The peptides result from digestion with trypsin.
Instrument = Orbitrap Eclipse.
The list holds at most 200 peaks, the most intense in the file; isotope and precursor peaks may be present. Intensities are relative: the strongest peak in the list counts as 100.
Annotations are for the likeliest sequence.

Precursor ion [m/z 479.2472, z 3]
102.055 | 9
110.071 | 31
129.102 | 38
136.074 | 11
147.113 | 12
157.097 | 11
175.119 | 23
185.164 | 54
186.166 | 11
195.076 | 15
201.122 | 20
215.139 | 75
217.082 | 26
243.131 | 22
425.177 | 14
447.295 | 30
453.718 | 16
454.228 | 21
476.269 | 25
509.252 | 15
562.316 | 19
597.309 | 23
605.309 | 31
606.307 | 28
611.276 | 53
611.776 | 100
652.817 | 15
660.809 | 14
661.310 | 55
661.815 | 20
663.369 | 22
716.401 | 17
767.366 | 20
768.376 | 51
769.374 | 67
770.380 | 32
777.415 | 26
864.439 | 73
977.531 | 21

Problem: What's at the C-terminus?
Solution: Lysine (K).

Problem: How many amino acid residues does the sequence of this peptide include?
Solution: A total of 13 residues.

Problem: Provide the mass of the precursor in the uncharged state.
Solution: 1434.720 Da, which is the difference m/z − 1.00728 multiplied by 3.

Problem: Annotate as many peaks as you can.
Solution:
102.055,immonium E
129.102,y1-H2O
147.113,y1
215.139,a2
243.131,b2
447.295,y4
562.316,y5
597.309,y11^2
652.817,y12-H2O^2
663.369,y6
777.415,y7
864.439,y8
977.531,y9

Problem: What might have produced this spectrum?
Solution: LETDLSNTDTAKK (confidence 99%)